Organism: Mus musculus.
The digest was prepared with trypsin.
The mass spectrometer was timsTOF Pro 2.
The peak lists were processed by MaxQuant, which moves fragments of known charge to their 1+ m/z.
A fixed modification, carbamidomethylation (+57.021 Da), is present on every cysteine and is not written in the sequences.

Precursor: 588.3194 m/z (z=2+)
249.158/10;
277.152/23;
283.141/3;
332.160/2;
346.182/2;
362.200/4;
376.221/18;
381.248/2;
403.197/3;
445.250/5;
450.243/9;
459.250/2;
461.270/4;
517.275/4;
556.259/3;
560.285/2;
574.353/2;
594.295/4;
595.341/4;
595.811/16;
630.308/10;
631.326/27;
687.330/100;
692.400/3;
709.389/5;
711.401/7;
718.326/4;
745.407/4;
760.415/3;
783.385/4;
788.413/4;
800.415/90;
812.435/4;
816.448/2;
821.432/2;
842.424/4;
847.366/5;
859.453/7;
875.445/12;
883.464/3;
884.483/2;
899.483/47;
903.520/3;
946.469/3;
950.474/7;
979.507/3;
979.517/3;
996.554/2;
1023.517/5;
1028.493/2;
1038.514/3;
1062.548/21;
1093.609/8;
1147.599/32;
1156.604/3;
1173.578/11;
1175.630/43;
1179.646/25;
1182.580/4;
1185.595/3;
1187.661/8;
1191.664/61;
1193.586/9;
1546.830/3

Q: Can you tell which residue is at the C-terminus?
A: R, that is, arginine.

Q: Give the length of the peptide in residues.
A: Its length is 10 residues.

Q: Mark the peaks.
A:
459.250  y3 +HFR
630.308  y5 +GN
687.330  y6 +G
800.415  y7 +I
899.483  y8 +V
450.243  y8^2
1062.548  y9 +Y
277.152  b2 +LY
376.221  b3 +V
556.259  y4-NH3
783.385  y7-NH3
249.158  a2
1175.630  prec

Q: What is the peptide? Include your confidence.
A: LYVIGGNHFR
Conf.: almost certain

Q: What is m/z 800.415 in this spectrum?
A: m/z 800.415: y7, the last 7 residues (IGGNHFR), charge 1+.